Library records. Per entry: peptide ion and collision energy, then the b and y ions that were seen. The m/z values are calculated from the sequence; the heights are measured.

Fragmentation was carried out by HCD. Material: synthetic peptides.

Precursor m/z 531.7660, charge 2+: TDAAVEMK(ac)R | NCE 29
175.12	9	y1
217.08	65	b2
288.12	64	b3
345.22	6	y2
352.69	7	y5²⁺
359.16	33	b4
423.73	1	y7²⁺
458.22	8	b5
476.26	26	y3
605.31	100	y4
704.38	93	y5
775.41	58	y6
846.45	55	y7
961.48	7	y8

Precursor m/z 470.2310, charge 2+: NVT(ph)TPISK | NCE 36
147.11	28	y1
214.12	16	b2
222.64	4	y4²⁺
234.14	77	y2
347.23	9	y3
395.13	3	b3
444.28	100	y4
545.33	30	y5

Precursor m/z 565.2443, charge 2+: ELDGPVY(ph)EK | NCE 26
147.11	11	y1
243.13	18	b2
276.16	18	y2
358.16	39	b3
386.67	21	y6²⁺
444.18	29	y7²⁺
500.72	5	y8²⁺
519.19	100	y3
618.25	15	y4
715.31	56	y5
772.33	66	y6
887.35	87	y7
1000.44	2	y8

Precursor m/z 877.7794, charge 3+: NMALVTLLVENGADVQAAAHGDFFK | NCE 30
147.11	11	y1
246.09	84	b2
294.18	9	y2
317.13	100	b3
430.21	44	b4
441.25	10	y3
529.28	12	b5
613.30	23	y5
717.34	4	y14²⁺
743.41	5	b7
750.36	24	y6
774.37	12	y15²⁺
821.39	21	y7
838.89	12	y16²⁺
856.50	4	b8
888.42	18	y17²⁺
892.43	21	y8
944.96	17	y18²⁺
963.47	30	y9
1001.51	10	y19²⁺
1052.03	15	y20²⁺
1091.53	15	y10
1101.56	5	y21²⁺
1190.60	9	y11
1193.62	5	y23²⁺
1305.62	16	y12
1376.66	5	y13
1433.68	11	y14
1547.72	10	y15
1676.77	5	y16

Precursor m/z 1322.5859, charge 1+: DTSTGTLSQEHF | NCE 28
303.15	87	y2
432.19	29	y3
560.25	25	y4
647.28	100	y5
676.31	12	b7
760.36	28	y6
763.35	11	b8
861.41	14	y7
891.41	13	b9
918.43	31	y8
1019.48	23	y9
1020.45	34	b10
1106.51	22	y10
1157.51	94	b11
1207.56	49	y11

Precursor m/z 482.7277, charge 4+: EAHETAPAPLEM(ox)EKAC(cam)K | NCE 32
147.11	6	y1
307.14	7	y2
320.14	6	b6²⁺
338.15	8	b3
368.67	11	b7²⁺
374.52	27	y9³⁺
378.18	6	y3
430.55	8	y11³⁺
456.20	7	y7²⁺
467.19	8	b4
506.28	5	y4
512.74	14	y8²⁺
561.27	100	y9²⁺
568.24	11	b5
596.79	10	y10²⁺
635.32	4	y5
639.27	45	b6
645.32	5	y11²⁺
782.35	6	y6
807.36	3	b8
911.40	12	y7
1024.48	5	y8
1121.53	3	y9

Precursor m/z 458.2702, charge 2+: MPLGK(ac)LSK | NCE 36
147.11	14	y1
229.10	6	b2
234.14	24	y2
342.18	11	b3
344.22	1	y6²⁺
347.23	25	y3
392.75	51	y7²⁺
399.21	1	b4
517.33	11	y4
569.31	3	b5
574.36	100	y5
687.44	86	y6
784.49	60	y7

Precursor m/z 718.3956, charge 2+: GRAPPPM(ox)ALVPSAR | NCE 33
175.12	82	y1
214.13	82	b2
246.16	4	y2
285.17	100	b3
362.18	13	b7²⁺
397.70	16	b8²⁺
430.24	38	y4
454.24	9	b9²⁺
479.27	11	b5
503.78	4	b10²⁺
527.79	29	y10²⁺
529.31	9	y5
576.33	78	b6
611.83	7	y12²⁺
642.39	4	y6
713.43	13	y7
794.40	9	b8
860.47	27	y8
907.48	7	b9
957.52	11	y9
1006.55	31	b10
1054.57	18	y10
1151.62	40	y11
1222.66	13	y12
1261.67	9	b13